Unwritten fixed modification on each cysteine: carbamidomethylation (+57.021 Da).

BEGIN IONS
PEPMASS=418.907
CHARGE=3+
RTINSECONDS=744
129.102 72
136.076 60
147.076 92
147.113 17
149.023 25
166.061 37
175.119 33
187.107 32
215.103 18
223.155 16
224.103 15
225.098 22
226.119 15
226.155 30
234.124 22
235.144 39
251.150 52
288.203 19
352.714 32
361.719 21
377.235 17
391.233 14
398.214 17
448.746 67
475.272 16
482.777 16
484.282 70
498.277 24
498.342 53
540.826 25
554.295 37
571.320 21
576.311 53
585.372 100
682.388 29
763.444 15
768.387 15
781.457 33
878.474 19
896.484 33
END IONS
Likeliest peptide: KPQAEKVDVIAG, probability 99%
Formula: C55H95N15O18 | Cleavages seen: 7 of 11 | Protein match: Bromodomain-containing protein 4 (BRD4, O60885) | Position in protein: 680-691 | Organism: Homo sapiens
Ions assigned:
- y(2), 147.076
- b(2), 226.155
- b(7)++, 391.233
- b(8)++, 448.746
- b(9)++, 498.277
- b(5), 554.295
- b(6), 682.388
- b(7)-H2O, 763.444
- b(7), 781.457
- b(8)-H2O, 878.474
- b(8), 896.484

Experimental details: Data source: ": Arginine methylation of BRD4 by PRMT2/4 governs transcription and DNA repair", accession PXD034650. organism=Homo sapiens. The sample: strain: HEK293T; material: Myc-BRD4 immunoprecipitate gel band; genotype: overexpression of Myc-BRD4. Cleaved with trypsin. Data were collected with HCD fragmentation on Orbitrap Fusion Lumos.